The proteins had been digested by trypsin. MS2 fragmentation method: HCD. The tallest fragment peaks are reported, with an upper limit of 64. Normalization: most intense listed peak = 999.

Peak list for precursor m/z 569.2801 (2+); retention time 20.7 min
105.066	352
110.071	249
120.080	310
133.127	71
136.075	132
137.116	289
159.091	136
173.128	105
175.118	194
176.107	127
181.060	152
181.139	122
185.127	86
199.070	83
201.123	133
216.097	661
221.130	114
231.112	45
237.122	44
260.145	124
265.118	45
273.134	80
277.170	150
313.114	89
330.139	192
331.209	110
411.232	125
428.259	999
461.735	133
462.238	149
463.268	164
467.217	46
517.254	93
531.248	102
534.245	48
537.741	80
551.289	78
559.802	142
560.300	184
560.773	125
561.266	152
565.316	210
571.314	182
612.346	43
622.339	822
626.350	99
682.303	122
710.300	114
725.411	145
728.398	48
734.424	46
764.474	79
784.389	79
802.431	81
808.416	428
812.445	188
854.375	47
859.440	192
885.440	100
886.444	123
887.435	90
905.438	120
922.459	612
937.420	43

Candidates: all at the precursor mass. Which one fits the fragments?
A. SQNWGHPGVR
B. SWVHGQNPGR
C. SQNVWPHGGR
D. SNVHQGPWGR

SQNWGHPGVR, listed as A.

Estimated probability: 99%
Fragment matches: immonium H at 110.07, immonium W at 159.09, y1 at 175.12, b2-NH3 at 199.07, b2 at 216.10, b3-NH3 at 313.11, b3 at 330.14, y3 at 331.21, y4-NH3 at 411.23, y4 at 428.26, y8++ at 461.74, y8++ M+1 at 462.24, y9-NH3++ at 517.25, prec-NH3++ at 560.77, y5 at 565.32, y6 at 622.34, a6 at 682.30, b6 at 710.30, y7 at 808.42, y8-NH3 at 905.44, y8 at 922.46